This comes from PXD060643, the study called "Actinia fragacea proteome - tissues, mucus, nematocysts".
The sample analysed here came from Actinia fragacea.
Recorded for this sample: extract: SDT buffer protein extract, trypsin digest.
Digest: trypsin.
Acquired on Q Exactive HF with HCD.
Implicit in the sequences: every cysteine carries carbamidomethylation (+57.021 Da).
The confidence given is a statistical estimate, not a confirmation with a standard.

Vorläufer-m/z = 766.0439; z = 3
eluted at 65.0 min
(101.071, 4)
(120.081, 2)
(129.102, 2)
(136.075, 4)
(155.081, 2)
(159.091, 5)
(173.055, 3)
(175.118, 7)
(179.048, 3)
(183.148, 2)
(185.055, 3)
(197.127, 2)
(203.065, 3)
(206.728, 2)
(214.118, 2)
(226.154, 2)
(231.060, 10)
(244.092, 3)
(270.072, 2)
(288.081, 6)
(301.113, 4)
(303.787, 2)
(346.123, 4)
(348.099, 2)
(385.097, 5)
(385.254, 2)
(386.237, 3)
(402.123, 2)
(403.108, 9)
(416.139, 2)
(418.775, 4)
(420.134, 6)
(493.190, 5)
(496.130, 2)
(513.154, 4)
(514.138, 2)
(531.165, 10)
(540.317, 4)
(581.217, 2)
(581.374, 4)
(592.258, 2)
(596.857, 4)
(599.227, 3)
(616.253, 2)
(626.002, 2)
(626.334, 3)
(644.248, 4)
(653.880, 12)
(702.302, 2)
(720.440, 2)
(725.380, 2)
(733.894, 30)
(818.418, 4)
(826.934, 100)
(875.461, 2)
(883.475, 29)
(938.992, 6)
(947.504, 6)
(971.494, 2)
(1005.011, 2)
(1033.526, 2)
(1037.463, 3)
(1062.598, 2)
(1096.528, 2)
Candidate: DDGDQIWCNLNEVRPVPLR
Certainty: firm, 99%
Lower-ranked matches: none found
Modified residues: only the fixed ones; Calculated mass: 2295.1066 Da; Explained intensity: 81%; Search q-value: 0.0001; Measured neutral mass: 2295.110 Da; Residues the ladder does not order: N11-E12, V13-R14, P15-V16, P17-L18
Fragment annotation:
175.118 → y1 +R
385.254 → y3 +PL
581.374 → y5 +PV
418.775 → y7++ +VR
540.317 → y9++ +NE
596.857 → y10++ +L
653.880 → y11++ +N
733.894 → y12++ +C
826.934 → y13++ +W
883.475 → y14++ +I
947.504 → y15++ +Q
1005.011 → y16++ +D
1033.526 → y17++ +G
231.060 → b2 +DD
288.081 → b3 +G
403.108 → b4 +D
531.165 → b5 +Q
644.248 → b6 +I
720.440 → y6-NH3
1062.598 → y9-NH3
725.380 → y12-NH3++
818.418 → y13-NH3++
938.992 → y15-NH3++
270.072 → b3-H2O
385.097 → b4-H2O
513.154 → b5-H2O
514.138 → b5-NH3
203.065 → a2
616.253 → a6
173.055 → DG internal
197.127 → PV internal
244.092 → DQ internal
301.113 → GDQ internal
416.139 → DGDQ internal
101.071 → immonium Q
159.091 → immonium W